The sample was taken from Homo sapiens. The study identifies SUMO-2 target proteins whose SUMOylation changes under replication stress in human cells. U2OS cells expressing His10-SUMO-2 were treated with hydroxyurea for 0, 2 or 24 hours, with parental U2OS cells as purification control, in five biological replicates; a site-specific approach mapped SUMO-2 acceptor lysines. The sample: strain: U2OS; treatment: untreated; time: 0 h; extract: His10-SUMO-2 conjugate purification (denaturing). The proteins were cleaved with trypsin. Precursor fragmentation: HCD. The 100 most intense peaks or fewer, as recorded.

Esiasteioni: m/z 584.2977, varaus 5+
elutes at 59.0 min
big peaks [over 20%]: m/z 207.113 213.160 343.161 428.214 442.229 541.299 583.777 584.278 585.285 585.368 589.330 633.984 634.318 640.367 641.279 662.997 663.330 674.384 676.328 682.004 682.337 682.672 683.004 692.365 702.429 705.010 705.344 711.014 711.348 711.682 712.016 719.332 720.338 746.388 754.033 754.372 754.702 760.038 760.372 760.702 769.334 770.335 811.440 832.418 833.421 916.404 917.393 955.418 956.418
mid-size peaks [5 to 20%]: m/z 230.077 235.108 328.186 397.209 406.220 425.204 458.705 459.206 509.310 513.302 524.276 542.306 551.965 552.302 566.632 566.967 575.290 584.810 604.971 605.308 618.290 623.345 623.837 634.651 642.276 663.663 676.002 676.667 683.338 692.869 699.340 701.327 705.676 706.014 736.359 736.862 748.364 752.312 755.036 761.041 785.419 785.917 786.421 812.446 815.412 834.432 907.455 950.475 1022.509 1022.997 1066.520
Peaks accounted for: 674.384 [y6]; 811.440 [y7]; 406.220 [y7^2]; 623.837 [y11^2]; 692.365 [y12^2]; 785.419 [y14^2]; 566.632 [y15^3]; 604.971 [y16^3]; 950.475 [y17^2]; 633.984 [y17^3]; 662.997 [y18^3]; 1022.509 [y19^2]; 682.004 [y19^3]; 711.014 [y20^3]; 760.038 [y21^3]; 428.214 [b4]; 541.299 [b5]; 640.367 [b6]; 524.276 [b5-NH3]; 623.345 [b6-NH3]; 513.302 [a5]; 328.186 [int DLV]; 343.161 [int NDL]; 442.229 [int VNDL]; 542.306 [b5 13C]; 566.967 [y15^3 13C]; 605.308 [y16^3 13C]; 634.318 [y17^3 13C]; 634.651 [y17^3 13C2]; 663.330 [y18^3 13C]; 663.663 [y18^3 13C2]; 682.337 [y19^3 13C]; 682.672 [y19^3 13C2]; 683.004 [y19^3 13C3]; 692.869 [y12^2 13C]; 711.348 [y20^3 13C]; 711.682 [y20^3 13C2]; 712.016 [y20^3 13C3]; 760.372 [y21^3 13C]; 760.702 [y21^3 13C2]; 761.041 [y21^3 13C3]; 785.917 [y14^2 13C]; 786.421 [y14^2 13C2]; 812.446 [y7 13C]
Putative peptide: VVNDLVFSGSSDQSVHAHNIHTGELVR
Confidence: 99%
Runners-up: n/a
Calculated monoisotopic mass: 2916.4478 Da | Precursor mass error: +1.5 ppm | Share of listed intensity explained: 53% | Protein match: Zinc finger protein 106 (ZNF106, Q9H2Y7) | Organism: Homo sapiens | Neutral mass: 2916.452 Da